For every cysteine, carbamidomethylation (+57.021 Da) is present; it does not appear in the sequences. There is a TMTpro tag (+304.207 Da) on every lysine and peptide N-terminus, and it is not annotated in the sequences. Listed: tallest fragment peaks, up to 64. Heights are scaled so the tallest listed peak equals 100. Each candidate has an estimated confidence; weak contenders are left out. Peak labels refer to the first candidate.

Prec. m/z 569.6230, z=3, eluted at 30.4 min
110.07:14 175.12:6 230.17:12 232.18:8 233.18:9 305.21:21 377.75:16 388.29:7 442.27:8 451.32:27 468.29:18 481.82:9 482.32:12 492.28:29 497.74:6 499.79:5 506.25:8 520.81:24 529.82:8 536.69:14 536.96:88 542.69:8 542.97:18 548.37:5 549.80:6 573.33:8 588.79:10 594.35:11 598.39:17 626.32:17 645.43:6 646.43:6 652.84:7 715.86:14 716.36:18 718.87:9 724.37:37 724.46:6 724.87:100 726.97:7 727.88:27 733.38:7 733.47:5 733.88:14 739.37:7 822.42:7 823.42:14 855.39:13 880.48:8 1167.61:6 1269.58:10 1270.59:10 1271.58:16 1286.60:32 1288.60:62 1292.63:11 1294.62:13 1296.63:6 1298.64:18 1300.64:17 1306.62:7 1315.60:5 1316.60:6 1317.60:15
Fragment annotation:
  110.07 imm H
  305.21 whole tag
  377.75 y3(2+)
  442.27 b1
  451.32 y1
  492.28 y5(2+)
  506.25 b6-H3PO4(2+)
  536.96 prec-H3PO4(3+)
  549.80 y6(2+)
  598.39 y2
  626.32 b3-H3PO4
  855.39 b5-H3PO4
  1167.61 y7-H3PO4
Potential peptides:
#1 HS[+79.9663]DNDRFK [firm]
PTMs: phosphorylation on S2; Monoisotopic mass: 1705.8434 Da; Precursor mass error: +2.2 ppm; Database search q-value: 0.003; Protein match: Serine/arginine-rich splicing factor 10 (SRSF10, O75494); Taxon: Homo sapiens; Measured neutral mass: 1705.847 Da

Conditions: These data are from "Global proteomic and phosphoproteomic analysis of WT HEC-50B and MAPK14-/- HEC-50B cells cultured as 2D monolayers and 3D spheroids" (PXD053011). The sample was obtained from Homo sapiens. Enzymatic digestion was performed using trypsin. The fragmentation method was HCD, and the measurements were made on Orbitrap Exploris 480.